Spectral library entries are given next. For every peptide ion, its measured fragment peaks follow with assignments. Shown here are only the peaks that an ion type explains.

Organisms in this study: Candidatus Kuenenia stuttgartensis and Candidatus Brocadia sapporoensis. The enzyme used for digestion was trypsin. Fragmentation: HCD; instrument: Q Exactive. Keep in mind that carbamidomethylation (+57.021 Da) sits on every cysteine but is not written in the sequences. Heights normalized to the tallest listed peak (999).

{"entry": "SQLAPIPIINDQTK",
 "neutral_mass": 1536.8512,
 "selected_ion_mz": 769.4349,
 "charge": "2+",
 "mz": [1138.659, 928.512, 718.375, 605.296, 553.299, 464.760, 400.222, 329.183, 324.229, 216.099, 199.073, 147.114, 130.087, 129.103],
 "h": [243, 390, 119, 100, 61, 73, 65, 506, 61, 999, 69, 105, 90, 429],
 "annotation": ["y10", "y8", "y6", "y5", "internal PIIND", "y8^2+", "b4", "b3", "internal IPI", "b2", "b2-NH3", "y1", "y1-NH3", "y1-H2O"]}
Probability: 99%

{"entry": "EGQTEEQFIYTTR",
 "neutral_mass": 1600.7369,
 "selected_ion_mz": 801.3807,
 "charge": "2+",
 "mz": [1287.617, 1186.579, 1168.566, 1057.531, 928.492, 911.470, 699.341, 653.366, 540.281, 527.213, 398.171, 377.216, 315.132, 297.121, 276.168, 231.098, 213.088, 187.072, 186.088, 175.120, 169.061, 158.093, 136.076, 120.082],
 "h": [521, 501, 168, 885, 537, 210, 165, 463, 999, 202, 233, 603, 299, 523, 217, 269, 294, 164, 527, 933, 395, 196, 866, 447],
 "annotation": ["y10", "y9", "y9-H2O", "y8", "y7", "y7-NH3", "y11-H2O^2+", "y5", "y4", "b5-H2O", "b4-H2O", "y3", "b3", "b3-H2O", "y2", "internal TE", "internal TE-H2O", "b2", "internal GQ", "y1", "b2-H2O", "y1-NH3", "imm Y", "imm F"]}
Probability: 99%

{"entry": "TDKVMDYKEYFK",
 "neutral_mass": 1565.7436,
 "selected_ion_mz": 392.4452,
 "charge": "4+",
 "mz": [992.476, 877.448, 714.384, 586.291, 568.280, 562.263, 536.240, 474.242, 457.248, 444.251, 439.229, 426.237, 421.211, 349.184, 343.200, 327.168, 294.183, 293.114, 292.168, 276.171, 265.119, 244.130, 147.113, 136.076, 130.087, 129.103, 120.082],
 "h": [50, 21, 77, 121, 68, 29, 21, 26, 71, 27, 72, 48, 34, 25, 49, 25, 114, 41, 32, 28, 34, 56, 251, 357, 242, 999, 361],
 "annotation": ["y7", "y6", "y5", "y4", "y4-H2O", "y8^2+", "internal DYKE", "internal DKVM", "y3", "b4", "y6^2+", "b4-H2O", "internal YKE", "y5-NH3^2+", "internal DKV", "b3-H2O", "y2", "internal EY", "internal YK", "y2-H2O", "internal EY-CO", "internal DK", "y1", "imm Y", "y1-NH3", "y1-H2O", "imm F"]}
Probability: 99%

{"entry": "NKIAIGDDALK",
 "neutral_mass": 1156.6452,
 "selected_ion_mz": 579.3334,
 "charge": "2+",
 "mz": [915.506, 802.435, 618.311, 561.297, 356.231, 260.199, 243.147, 226.120, 147.113, 130.087, 129.103, 101.108, 87.056, 86.097, 84.082],
 "h": [57, 118, 55, 52, 46, 41, 115, 172, 291, 179, 999, 57, 59, 907, 784],
 "annotation": ["y9", "y8", "y6", "y5", "b3", "y2", "b2", "b2-NH3", "y1", "y1-NH3", "y1-H2O", "imm K", "a1", "imm L/I", "imm K-NH3"]}
Probability: 99%